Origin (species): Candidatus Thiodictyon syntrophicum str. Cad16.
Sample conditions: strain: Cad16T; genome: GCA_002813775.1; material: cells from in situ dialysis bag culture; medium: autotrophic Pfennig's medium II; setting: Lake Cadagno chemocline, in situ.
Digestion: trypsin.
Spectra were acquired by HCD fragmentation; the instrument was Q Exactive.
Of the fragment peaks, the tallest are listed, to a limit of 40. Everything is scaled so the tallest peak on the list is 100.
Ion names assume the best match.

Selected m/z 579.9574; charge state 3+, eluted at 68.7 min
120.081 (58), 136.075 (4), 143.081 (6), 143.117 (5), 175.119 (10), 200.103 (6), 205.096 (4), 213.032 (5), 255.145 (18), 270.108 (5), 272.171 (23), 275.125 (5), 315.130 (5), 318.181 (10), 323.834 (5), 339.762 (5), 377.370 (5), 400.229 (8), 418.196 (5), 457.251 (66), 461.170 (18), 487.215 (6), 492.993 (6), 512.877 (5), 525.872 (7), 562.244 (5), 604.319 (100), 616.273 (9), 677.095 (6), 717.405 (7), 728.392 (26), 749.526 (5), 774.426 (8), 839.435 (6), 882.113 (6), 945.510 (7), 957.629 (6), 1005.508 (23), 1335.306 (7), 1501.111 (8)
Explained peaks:
| m/z | ion |
|---|---|
| 175.12 | y1+ +R |
| 272.17 | y2+ +P |
| 400.23 | y3+ +Q |
| 457.25 | y4+ +G |
| 604.32 | y5+ +F |
| 717.41 | y6+ +I |
| 774.43 | y7+ +G |
| 1005.51 | y10+ +SGS |
| 143.08 | b2+ +AA |
| 200.10 | b3+ +G |
| 487.22 | b6+ +ADT |
| 255.15 | y2-NH3+ |
| 616.27 | b7-H2O+ |
| 205.10 | internal FG |
| 315.13 | internal AGAD |
| 318.18 | internal GIF |
| 120.08 | imm(F) |
Call: AAGADTFVSGSGIFGQPR (confidence 99%)
Molecular formula: C76H116N22O25
Monoisotopic mass: 1736.8482 Da
Precursor error: +1.2 ppm
Order not shown by the fragments: A4-T6, F7-V8, S9-S11